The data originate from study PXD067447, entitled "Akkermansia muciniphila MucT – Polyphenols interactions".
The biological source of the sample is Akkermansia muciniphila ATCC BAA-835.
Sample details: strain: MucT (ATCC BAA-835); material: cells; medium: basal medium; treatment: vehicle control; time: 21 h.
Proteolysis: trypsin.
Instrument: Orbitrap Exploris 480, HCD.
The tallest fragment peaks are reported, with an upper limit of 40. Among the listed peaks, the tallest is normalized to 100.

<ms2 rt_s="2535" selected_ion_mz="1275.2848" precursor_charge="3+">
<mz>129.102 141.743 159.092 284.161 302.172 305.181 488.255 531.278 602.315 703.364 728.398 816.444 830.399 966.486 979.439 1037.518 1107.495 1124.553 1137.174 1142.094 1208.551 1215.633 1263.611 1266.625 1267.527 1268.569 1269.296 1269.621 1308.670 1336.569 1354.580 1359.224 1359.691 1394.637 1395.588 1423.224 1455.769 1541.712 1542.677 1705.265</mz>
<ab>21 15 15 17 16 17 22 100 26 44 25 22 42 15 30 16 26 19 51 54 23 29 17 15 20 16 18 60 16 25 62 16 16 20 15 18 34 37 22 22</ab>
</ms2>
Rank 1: KMEVSTSTDGATWFPLAATENMPKEWVITAPEGTK (strong, 90%)
Monoisotopic mass: 3822.8485 Da
Error: -4.2 ppm
Backbone bonds with an ion: 12 of 34
Protein: Tetratricopeptide TPR_2 repeat protein (Amuc_0025, B2UL83)
Residues: 717-751
Organism: Akkermansia muciniphila
Order not fixed by the main ion series: K1-V4, S5-D9, G10-A11, P15-M22, P23-V27, P31-E32, G33-K35
Annotated peaks:
129.102 → y1-H2O
159.092 → imm W
305.181 → y3
488.255 → b4
531.278 → y5
602.315 → y6
703.364 → y7
728.398 → y13²⁺
816.444 → y8
979.439 → b9
1107.495 → b11
1142.094 → y21²⁺
1208.551 → b12
1215.633 → y22²⁺
1269.296 → precursor-H2O³⁺
1269.621 → precursor-NH3³⁺
1308.670 → y23²⁺
1394.637 → b13
1423.224 → y26²⁺
1455.769 → y13
1541.712 → b14